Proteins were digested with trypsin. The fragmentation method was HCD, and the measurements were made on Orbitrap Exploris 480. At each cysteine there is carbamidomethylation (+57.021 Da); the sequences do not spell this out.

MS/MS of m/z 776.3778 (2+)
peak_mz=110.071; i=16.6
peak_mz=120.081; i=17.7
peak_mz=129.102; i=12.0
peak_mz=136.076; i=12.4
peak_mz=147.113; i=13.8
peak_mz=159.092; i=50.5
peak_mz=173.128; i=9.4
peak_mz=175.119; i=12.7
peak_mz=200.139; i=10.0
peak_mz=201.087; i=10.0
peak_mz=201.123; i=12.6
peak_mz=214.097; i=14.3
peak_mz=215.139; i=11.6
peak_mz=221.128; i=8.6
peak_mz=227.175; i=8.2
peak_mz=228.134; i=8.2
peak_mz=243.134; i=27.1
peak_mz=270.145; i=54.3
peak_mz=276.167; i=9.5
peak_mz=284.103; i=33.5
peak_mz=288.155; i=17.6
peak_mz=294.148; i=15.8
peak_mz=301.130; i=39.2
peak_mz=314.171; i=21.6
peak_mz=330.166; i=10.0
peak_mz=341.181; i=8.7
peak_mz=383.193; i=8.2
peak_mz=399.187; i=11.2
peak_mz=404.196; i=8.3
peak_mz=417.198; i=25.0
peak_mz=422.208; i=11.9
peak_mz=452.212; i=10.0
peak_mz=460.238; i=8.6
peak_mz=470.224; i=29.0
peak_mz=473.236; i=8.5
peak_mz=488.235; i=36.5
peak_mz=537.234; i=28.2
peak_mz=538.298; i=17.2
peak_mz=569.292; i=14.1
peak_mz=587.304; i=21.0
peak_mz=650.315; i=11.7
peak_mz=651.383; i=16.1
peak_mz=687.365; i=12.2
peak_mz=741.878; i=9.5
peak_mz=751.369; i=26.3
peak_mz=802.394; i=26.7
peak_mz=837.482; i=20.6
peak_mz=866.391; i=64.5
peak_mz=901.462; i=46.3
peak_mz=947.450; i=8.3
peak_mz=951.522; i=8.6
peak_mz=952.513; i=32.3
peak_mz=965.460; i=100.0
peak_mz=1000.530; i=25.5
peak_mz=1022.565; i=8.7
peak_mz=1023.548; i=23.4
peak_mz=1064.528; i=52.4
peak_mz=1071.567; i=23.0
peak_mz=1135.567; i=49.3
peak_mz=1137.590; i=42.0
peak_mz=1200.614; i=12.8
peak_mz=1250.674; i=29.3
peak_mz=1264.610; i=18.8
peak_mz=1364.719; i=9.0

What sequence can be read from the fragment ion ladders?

The uncharged mass of the precursor at m/z 776.3778 (2+) is 1550.741 Da.

The y series is read from the C-terminus and starts from water plus a proton (19.018):
y1 147.113: +128.095 = K
y2 294.148: +147.035 = M(+15.99)
y3 422.208: +128.060 = Q
y4 537.234: +115.026 = D
y5 650.315: +113.081 = L/I
y6 751.369: +101.054 = T
y7 866.391: +115.022 = D
y8 965.460: +99.069 = V
y9 1064.528: +99.068 = V
y10 1135.567: +71.039 = A
y11 1264.610: +129.043 = E
The last y ion falls 287.14 short of MH+, which corresponds to maybe M + R, or T + W; order not shown

Start at 1.007 (a proton) and follow the b series from the N-terminus:
b 288.155: +287.148 = maybe M + R; order not shown
b 417.198: +129.043 = E
b 488.235: +71.037 = A
b 587.304: +99.069 = V

These steps get as far as [287.148]EAVVDTLDQM[Oxidation]K, leaving the gaps open. Mass does not tell L from I, so L stands for either.

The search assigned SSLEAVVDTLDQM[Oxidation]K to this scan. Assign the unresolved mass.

SSL accounts for the 287.148 gap (calc. 287.148).
The peptide's calculated mass is 1550.750 Da.

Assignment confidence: 90%
Assigned peaks: 965.460: y8; 866.391: y7; 270.145: b3-18; 1064.528: y9; 1135.567: y10; 901.462: y8-64; 488.235: b5; 470.224: b5-18; 537.234: y4; 243.134: int. LE; 802.394: y7-64; 751.369: y6; 1000.530: y9-64; 417.198: b4; 1071.567: y10-64; 314.171: int. LEA; 587.304: b6; 1264.610: y11; 288.155: b3; 294.148: y2; 569.292: b6-18; 147.113: y1; 1200.614: y11-64; 201.123: int. SL; 687.365: y6-64; 129.102: y1-18; 422.208: y3; 650.315: y5; 215.139: int. TL; 399.187: b4-18; 330.166: int. SLE; 201.087: int. EA; 173.128: int. SL-28; 460.238: a5; 473.236: y4-64; 404.196: y3-18; 947.450: y8-18